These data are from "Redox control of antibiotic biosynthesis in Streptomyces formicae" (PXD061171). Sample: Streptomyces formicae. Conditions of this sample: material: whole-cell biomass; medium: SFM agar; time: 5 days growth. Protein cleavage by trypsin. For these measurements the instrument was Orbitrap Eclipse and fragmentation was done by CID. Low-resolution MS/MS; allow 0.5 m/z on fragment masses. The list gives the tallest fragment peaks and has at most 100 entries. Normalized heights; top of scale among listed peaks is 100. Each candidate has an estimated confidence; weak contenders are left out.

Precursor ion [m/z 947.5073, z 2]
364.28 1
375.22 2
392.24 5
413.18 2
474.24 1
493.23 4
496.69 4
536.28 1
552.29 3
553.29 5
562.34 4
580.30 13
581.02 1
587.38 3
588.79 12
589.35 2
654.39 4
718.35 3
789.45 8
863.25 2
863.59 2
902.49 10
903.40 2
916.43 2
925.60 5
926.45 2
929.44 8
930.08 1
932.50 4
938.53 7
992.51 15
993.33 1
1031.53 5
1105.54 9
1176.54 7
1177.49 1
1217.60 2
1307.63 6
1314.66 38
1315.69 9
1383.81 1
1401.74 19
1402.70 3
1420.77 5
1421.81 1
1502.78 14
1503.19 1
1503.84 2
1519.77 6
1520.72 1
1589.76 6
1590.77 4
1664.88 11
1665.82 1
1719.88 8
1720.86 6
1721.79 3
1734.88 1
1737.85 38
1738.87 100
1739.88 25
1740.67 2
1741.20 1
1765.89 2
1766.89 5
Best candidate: [TMTpro]-STSPWEIAMLVAER
Reliability: confident, 99%
Alternatives: none
Monoisotopic mass: 1892.9991 Da
Precursor mass error: +0.5 ppm
Matched intensity: 45%
Backbone bonds with an ion: 12 of 13
Protein: Monooxygenase (KY5_6676, A0A291QJQ1)
Residues: 274-287
Taxon: Streptomyces formicae
Matched peaks: [(375.22, "y3"), (474.24, "y4"), (587.38, "y5"), (718.35, "y6"), (789.45, "y7"), (902.49, "y8"), (1031.53, "y9"), (1217.60, "y10"), (1314.66, "y11"), (1401.74, "y12"), (1502.78, "y13"), (392.24, "b1"), (493.23, "b2"), (580.30, "b3"), (992.51, "b6"), (1105.54, "b7"), (1176.54, "b8"), (1307.63, "b9"), (1420.77, "b10"), (1519.77, "b11"), (1719.88, "b13"), (562.34, "b3-H2O"), (364.28, "a1"), (552.29, "a3"), (938.53, "p-H2O 2+"), (903.40, "y8 iso1"), (993.33, "b6 iso1"), (1177.49, "b8 iso1"), (1315.69, "y11 iso1"), (1421.81, "b10 iso1"), (1520.72, "b11 iso1"), (1720.86, "b13 iso1")]